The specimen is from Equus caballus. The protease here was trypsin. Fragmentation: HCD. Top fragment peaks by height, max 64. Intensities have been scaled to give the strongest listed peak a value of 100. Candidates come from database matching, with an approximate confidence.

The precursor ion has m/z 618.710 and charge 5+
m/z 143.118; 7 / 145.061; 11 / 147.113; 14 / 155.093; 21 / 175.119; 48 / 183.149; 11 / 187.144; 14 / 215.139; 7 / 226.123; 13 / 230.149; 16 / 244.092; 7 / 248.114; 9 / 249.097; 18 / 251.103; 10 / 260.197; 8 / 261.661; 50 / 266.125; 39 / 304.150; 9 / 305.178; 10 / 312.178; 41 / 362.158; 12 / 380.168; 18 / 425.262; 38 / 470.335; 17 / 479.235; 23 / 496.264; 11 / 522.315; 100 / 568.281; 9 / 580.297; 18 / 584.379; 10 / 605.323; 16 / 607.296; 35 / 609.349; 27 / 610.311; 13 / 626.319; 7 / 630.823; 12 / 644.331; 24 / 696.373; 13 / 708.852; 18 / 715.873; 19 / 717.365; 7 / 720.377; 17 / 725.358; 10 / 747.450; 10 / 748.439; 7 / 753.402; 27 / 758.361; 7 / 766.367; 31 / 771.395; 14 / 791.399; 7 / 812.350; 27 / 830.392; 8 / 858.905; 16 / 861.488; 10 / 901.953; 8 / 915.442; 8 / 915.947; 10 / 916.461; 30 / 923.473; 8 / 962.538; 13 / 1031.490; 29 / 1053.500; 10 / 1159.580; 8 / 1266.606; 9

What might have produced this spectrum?
  HQNVQLPREGQEDQGLTKDYGSSPLHR [99%]

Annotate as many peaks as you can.
int(GS) (145.061) | y1 (175.119) | int(LT-CO) (187.144) | int(LT) (215.139) | int(TK) (230.149) | int(DQ) (244.092) | b2-H2O (248.114) | b2-NH3 (249.097) | y4²⁺ (261.661) | b2 (266.125) | b5²⁺ (304.150) | y5²⁺ (305.178) | y2 (312.178) | b3-H2O (362.158) | b3 (380.168) | y3 (425.262) | b4 (479.235) | y4 (522.315) | int(PREGQ) (568.281) | b10²⁺ (580.297) | b5 (607.296) | y5 (609.349) | y11²⁺ (630.823) | b11²⁺ (644.331) | y6 (696.373) | b12²⁺ (708.852) | y13²⁺ (715.873) | b6 (720.377) | b19³⁺ (725.358) | y7 (753.402) | y20³⁺ (758.361) | b13²⁺ (766.367) | y14-NH3²⁺ (771.395) | b14²⁺ (830.392) | b15²⁺ (858.905) | b16²⁺ (915.442) | b16²⁺ 13C (915.947) | y8 (916.461) | y9 (1031.490)

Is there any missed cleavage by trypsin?
2 in total, after R8 and K18.

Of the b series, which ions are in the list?
b2, b3, b4, b5, b6, b10, b11, b12, b13, b14, b15, b16 and b19.